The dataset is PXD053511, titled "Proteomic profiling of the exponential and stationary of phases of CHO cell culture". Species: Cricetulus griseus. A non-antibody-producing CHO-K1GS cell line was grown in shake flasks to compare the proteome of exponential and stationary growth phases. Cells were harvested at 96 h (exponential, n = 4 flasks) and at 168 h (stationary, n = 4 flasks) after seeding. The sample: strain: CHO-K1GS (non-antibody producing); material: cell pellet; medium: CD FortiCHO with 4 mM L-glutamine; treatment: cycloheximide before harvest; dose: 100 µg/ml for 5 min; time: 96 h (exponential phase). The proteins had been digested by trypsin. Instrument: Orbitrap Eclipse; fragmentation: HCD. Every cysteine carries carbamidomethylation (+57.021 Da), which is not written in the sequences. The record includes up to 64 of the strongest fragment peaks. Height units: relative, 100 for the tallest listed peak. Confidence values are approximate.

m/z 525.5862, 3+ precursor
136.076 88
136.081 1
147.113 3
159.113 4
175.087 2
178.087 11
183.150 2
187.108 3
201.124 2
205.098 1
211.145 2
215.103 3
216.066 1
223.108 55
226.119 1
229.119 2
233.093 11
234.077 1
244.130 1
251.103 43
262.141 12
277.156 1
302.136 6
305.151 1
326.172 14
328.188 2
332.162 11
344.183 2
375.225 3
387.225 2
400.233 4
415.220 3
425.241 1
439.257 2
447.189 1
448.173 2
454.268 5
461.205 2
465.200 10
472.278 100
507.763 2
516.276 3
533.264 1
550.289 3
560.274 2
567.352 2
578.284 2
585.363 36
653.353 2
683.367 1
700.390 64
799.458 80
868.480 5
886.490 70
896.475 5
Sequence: VEVDTFMEAYDKK (prob. 0.45)
Matched peaks:
m/z 147.113: y1
m/z 277.156: y4^2
m/z 229.119: b2
m/z 328.188: b3
m/z 187.108: y3-NH3^2
m/z 201.124: a2
m/z 136.076: imm(Y)
Likely interfering peptide: YSVDIPLDK, 2+, precursor 525.28. Ions: b2 251.103, y2 262.141, y3 375.225, b4 465.200, y4 472.278, b5 578.284, y5 585.363, y6 700.390, y7 799.458, y8 886.490